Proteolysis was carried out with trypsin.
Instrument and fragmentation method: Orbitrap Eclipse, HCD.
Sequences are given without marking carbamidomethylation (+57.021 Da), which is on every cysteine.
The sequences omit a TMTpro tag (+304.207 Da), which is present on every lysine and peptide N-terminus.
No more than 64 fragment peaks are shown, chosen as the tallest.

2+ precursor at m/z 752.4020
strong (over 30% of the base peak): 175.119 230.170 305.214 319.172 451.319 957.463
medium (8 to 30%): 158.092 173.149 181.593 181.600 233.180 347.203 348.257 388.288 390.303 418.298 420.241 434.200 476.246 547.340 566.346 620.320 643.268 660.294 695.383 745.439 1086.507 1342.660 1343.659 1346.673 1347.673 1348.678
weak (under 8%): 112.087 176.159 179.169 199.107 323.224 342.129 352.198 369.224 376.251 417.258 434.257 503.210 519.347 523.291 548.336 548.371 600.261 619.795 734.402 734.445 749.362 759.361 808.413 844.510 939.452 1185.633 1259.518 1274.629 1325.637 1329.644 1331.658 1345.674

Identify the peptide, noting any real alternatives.
1) LEPTVPEDSGR: 0.99

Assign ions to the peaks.
305.214	whole tag
319.172	y3
957.463	y9
175.119	y1
547.340	b2
418.298	b1
660.294	y6
390.303	a1
434.200	y4
158.092	y1-NH3
1086.507	y10
643.268	y6-NH3
745.439	b4
939.452	y9-H2O
844.510	b5
519.347	a2
759.361	y7
1185.633	b8
112.087	immonium R-NH3
342.129	internal-PED

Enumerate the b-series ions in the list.
b1, b2, b4, b5 and b8.